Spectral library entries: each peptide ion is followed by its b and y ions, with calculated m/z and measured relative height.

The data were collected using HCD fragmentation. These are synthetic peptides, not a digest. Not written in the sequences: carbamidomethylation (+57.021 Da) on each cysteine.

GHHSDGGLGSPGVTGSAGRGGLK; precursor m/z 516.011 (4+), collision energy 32
147.113 8 y1
195.088 4 b2
260.197 1 y2
296.117 1 b6++
324.628 5 b7++
332.147 2 b3
373.219 1 y8++
381.170 17 b8++
386.219 74 y13+++
401.730 7 y9++
409.681 22 b9++
415.230 5 y14+++
419.179 2 b4
452.254 23 y10++
453.197 11 b10++
501.788 12 y11++
530.299 29 y12++
534.206 3 b5
578.825 100 y13++
587.362 4 y6
591.227 3 b6
622.341 10 y14++
648.248 25 b7
650.852 21 y15++
658.399 3 y7
745.432 5 y8
761.333 7 b8
802.453 14 y9
818.354 10 b9
903.501 18 y10
905.386 8 b10
1002.569 3 y11
1059.591 3 y12

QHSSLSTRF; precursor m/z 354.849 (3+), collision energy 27
166.086 17 y1
255.637 2 y4++
266.125 8 b2
322.187 7 y2
353.157 3 b3
423.235 28 y3
440.189 19 b4
510.267 100 y4
553.273 3 b5
623.351 3 y5
710.383 2 y6
797.415 3 y7

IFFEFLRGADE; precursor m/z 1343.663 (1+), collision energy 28
261.160 2 b2
408.228 2 b3
537.271 6 b4
547.247 3 y5
660.331 2 y6
684.339 6 b5
797.423 3 b6
807.400 15 y7
953.524 20 b7
1010.546 2 b8
1081.583 3 b9
1083.510 2 y9
1196.610 100 b10
1230.579 1 y10

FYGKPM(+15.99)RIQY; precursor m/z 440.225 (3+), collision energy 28
104.051 1 imm M
182.081 5 y1
310.140 2 y2
311.139 4 b2
368.160 1 b3
412.210 41 y6++
448.726 1 b7++
476.258 10 y7++
496.255 8 b4
504.768 85 y8++
505.268 39 b8++
569.297 1 b9++
579.325 2 y4
586.300 100 y9++
726.360 2 y5
823.413 49 y6
1008.530 1 y8
1009.529 1 b8

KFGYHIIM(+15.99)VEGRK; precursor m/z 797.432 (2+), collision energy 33
147.113 8 y1
276.171 10 b2
333.192 10 b3
360.235 55 y3
489.278 18 y4
496.255 19 b4
549.808 26 y9++
588.346 19 y5
631.340 10 y10++
633.314 58 b5
659.850 28 y11++
724.379 14 b12++
733.385 100 y12++
735.382 24 y6
746.398 57 b6
848.466 57 y7
859.482 20 b7
961.550 38 y8
1098.609 28 y9
1234.629 7 b10
1318.694 7 y11

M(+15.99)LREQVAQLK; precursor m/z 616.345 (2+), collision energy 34
147.113 100 y1
260.197 34 y2
337.668 11 b5++
387.202 18 b6++
388.255 10 y3
417.228 4 b3
422.721 12 b7++
459.293 10 y4
486.750 4 b8++
542.827 6 y9++
674.329 25 b5
686.420 3 y6
773.397 26 b6
844.435 79 b7
972.493 60 b8